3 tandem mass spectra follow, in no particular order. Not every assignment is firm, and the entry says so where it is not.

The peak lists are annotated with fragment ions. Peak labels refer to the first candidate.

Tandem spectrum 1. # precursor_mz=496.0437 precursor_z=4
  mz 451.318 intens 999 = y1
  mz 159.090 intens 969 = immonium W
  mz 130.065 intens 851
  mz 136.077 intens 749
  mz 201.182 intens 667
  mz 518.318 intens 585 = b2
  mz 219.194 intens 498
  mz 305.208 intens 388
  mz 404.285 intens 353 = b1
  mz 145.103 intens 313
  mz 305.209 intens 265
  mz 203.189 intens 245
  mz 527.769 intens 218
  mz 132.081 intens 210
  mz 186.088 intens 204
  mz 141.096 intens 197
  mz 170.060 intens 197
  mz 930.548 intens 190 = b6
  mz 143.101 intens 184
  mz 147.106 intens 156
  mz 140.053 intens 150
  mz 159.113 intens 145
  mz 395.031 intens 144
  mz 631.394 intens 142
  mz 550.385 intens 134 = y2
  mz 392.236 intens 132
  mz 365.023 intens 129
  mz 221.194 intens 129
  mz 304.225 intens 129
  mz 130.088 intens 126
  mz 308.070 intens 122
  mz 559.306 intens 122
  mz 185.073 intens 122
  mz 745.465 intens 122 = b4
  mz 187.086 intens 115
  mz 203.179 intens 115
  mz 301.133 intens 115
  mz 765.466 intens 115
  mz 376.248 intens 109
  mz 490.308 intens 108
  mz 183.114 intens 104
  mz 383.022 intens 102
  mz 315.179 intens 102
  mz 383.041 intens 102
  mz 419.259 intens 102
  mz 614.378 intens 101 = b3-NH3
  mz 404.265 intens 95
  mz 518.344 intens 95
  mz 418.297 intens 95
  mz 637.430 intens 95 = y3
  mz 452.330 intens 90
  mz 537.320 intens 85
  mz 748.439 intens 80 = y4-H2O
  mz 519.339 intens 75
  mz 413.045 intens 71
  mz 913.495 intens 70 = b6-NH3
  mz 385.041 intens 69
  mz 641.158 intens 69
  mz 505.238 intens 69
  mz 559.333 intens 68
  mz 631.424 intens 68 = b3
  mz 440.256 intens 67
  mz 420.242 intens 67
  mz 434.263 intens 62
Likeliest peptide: [iTRAQ8plex]-VNINANWVESVK[iTRAQ8plex] [70%] or [iTRAQ8plex]-VNINANWVQSVK[iTRAQ8plex] isolated at M+1 [30%]
Different peptides fit this precursor.

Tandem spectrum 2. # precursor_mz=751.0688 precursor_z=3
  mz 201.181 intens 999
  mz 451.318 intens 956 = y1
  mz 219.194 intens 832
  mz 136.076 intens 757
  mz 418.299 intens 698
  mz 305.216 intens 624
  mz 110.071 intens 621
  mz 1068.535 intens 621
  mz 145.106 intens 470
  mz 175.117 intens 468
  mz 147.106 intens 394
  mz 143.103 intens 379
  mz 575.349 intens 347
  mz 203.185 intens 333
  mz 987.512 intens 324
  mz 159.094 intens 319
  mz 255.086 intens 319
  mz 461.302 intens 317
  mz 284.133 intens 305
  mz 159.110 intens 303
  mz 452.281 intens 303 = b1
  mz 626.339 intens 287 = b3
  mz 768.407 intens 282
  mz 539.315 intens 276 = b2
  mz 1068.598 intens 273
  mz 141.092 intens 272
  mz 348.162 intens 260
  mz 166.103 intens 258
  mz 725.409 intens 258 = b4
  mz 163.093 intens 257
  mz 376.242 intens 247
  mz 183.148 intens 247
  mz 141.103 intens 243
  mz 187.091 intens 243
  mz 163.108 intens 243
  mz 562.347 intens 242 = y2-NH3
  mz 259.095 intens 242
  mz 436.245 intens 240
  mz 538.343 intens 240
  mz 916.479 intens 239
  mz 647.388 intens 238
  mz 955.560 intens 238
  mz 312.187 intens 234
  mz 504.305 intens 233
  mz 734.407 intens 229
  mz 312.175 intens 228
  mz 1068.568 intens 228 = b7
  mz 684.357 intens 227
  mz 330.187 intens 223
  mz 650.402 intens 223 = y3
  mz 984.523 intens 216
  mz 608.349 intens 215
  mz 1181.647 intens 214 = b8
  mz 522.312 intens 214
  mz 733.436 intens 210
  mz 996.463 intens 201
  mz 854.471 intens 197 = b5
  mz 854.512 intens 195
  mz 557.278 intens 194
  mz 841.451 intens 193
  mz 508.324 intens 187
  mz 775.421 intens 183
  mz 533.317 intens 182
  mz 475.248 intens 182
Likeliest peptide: [iTRAQ8plex]-FSSVEVDLAAM[Oxidation]MAQK[iTRAQ8plex] [55%] or [iTRAQ8plex]-FSSVEVDLAAMM[Oxidation]AQK[iTRAQ8plex] [40%]
These differ only in where the modification sits.

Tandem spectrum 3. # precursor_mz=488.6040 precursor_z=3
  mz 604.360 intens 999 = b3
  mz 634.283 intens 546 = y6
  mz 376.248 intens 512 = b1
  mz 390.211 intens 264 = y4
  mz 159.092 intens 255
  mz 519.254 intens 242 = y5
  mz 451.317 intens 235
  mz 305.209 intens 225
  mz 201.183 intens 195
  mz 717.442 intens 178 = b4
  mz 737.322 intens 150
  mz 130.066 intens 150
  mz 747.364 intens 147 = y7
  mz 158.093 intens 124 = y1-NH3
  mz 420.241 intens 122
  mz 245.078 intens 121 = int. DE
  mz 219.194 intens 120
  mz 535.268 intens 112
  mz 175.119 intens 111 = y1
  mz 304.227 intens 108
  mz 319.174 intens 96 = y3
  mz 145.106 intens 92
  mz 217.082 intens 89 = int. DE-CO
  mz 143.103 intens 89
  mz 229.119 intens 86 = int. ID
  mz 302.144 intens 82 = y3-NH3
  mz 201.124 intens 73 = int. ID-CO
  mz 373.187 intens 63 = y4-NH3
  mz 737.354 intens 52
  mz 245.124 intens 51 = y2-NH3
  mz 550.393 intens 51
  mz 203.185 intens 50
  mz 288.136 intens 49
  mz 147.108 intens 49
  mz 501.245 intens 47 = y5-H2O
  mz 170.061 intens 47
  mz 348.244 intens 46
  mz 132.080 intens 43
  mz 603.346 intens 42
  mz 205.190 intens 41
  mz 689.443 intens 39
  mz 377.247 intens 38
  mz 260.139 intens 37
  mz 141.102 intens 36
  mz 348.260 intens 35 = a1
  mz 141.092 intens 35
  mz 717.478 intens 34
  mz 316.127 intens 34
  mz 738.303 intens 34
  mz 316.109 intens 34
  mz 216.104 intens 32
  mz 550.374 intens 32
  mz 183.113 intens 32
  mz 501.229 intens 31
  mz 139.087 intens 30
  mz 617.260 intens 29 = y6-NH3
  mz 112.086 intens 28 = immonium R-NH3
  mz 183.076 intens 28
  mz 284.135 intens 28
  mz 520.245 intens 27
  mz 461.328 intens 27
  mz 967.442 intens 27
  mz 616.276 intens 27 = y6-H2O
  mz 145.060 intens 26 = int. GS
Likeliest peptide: [iTRAQ8plex]-AIDLIDEAGSR [65%] or [iTRAQ8plex]-AIDLLDEAGSR [35%]
These differ only by I and L, which have the same mass.

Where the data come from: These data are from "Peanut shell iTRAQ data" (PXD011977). Sample origin: Arachis hypogaea. The sample: run type: fraction series; material: shell; extract: high-pH reversed-phase peptide fraction; itraq channels: mixed treatment conditions. enzyme=trypsin. Instrument used: TripleTOF 5600.